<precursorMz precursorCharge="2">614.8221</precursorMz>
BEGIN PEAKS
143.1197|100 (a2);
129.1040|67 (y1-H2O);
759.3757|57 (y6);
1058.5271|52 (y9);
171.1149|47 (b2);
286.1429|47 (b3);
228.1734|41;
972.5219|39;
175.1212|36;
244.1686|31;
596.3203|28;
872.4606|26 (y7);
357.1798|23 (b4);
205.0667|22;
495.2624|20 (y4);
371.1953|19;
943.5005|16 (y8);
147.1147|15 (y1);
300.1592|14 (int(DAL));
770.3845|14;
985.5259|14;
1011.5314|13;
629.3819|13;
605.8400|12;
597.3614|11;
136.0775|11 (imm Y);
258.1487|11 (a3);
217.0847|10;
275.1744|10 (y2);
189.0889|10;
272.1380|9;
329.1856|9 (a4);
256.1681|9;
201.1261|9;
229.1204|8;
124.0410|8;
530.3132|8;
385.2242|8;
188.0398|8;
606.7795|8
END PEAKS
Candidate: AVDALYTGYQK - 0.99
Explained intensity: 58%
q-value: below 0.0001
Residues the ladder does not order: A1-V2, Y6-T7, G8-Y9

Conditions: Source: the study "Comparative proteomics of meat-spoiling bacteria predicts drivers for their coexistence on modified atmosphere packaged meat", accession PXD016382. Conditions of this sample: material: bacterial cells; medium: meat simulation medium; time: exponential growth phase. Proteins were digested with trypsin. The instrument in this experiment was Q Exactive HF-X; ions were fragmented by HCD.